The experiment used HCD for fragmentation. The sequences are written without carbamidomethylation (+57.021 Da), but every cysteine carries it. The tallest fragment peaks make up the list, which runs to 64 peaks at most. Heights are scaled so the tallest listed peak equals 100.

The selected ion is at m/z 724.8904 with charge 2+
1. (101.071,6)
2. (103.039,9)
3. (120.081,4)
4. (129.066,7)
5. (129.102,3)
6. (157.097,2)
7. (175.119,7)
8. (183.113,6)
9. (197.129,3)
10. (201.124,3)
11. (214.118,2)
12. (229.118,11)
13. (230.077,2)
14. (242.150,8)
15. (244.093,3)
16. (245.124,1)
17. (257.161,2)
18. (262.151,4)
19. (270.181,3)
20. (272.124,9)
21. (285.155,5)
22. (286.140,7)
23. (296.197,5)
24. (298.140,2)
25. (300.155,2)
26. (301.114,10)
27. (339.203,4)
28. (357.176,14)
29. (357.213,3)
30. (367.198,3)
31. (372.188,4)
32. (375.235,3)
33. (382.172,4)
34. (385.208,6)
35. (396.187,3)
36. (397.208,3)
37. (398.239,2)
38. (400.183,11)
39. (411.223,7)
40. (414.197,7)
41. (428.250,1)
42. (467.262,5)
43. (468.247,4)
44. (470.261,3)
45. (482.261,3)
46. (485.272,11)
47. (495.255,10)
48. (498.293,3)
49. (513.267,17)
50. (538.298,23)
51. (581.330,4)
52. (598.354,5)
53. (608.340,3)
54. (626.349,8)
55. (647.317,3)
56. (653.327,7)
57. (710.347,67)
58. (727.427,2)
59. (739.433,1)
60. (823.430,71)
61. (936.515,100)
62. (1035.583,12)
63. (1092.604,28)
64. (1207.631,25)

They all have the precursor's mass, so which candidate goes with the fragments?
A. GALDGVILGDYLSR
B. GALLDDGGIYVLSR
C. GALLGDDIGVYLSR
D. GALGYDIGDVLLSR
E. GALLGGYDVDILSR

The answer is A, GALDGVILGDYLSR. Matches (b and y ions) = 18 for A, 7 for B, 7 for C, 6 for D and 6 for E.

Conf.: 0.99
Assignments: 101.071 = a2, 129.066 = b2, 129.102 = internal GV-CO, 157.097 = internal GV, 175.119 = y1, 183.113 = internal LS-H2O, 201.124 = internal LS, 229.118 = internal LD, 242.150 = b3, 245.124 = y2-NH3, 262.151 = y2, 270.181 = internal GVI, 272.124 = internal DGV, 286.140 = internal LDG, 300.155 = internal ALD, 357.176 = b4, 375.235 = y3, 385.208 = internal LDGV, 396.187 = b5-H2O, 414.197 = b5, 485.272 = a6, 495.255 = b6-H2O, 513.267 = b6, 538.298 = y4, 598.354 = a7, 608.340 = b7-H2O, 626.349 = b7, 653.327 = y5, 710.347 = y6, 739.433 = b8, 823.430 = y7, 936.515 = y8, 1035.583 = y9, 1092.604 = y10, 1207.631 = y11